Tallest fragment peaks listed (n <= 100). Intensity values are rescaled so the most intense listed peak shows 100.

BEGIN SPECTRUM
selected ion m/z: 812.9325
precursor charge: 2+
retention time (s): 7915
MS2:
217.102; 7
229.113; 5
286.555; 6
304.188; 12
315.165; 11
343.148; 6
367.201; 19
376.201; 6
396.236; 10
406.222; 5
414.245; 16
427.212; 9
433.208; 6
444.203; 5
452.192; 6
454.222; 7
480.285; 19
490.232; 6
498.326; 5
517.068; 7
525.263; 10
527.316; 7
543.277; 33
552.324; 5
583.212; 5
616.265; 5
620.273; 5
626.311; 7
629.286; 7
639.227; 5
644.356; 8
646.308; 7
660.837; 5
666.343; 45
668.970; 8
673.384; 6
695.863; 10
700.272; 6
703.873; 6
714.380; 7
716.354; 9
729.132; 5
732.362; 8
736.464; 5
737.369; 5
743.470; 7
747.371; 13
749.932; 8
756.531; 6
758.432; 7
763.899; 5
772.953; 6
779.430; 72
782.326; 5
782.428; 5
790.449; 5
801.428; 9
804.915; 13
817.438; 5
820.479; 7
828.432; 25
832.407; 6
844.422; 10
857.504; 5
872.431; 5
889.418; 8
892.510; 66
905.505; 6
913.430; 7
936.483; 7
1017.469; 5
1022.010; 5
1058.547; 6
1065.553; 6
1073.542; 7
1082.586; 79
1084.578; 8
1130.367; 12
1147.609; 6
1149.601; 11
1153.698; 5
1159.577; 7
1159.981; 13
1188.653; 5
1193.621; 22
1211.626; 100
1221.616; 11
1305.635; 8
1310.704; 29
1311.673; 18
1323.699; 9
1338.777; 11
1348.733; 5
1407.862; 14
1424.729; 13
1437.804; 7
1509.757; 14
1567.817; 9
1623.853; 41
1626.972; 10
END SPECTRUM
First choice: VTNVEW(kyn)LLDALYGK
Confidence: 90%
Modifications: oxidation to kynurenine on W6; Monoisotopic mass: 1623.8508 Da; Share of listed intensity explained: 46%; Backbone bonds with an ion: 9 of 13; Organism: Homo sapiens; Observed mass: 1623.850 Da; Residues the ladder does not order: V1-T2, D9-A10, Y12-K14
What each peak is: 367.201 y3, 480.285 y4, 666.343 y6, 779.430 y7, 892.510 y8, 1082.586 y9, 1211.626 y10, 1310.704 y11, 1424.729 y12, 315.165 b3, 543.277 b5, 1065.553 y9-NH3, 1193.621 y10-H2O, 703.873 y12-H2O^2, 525.263 b5-H2O, 828.432 b7-H2O, 433.208 int(EW(kyn)L)

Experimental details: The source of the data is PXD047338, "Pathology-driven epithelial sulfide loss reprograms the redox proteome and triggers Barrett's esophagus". The sample material stems from Homo sapiens. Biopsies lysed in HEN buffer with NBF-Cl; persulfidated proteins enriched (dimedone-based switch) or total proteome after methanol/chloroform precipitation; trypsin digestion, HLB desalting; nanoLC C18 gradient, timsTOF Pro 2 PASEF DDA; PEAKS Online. Sample conditions: material: esophageal biopsy. Proteins were digested with trypsin. Mass spectrometer used: timsTOF Pro 2.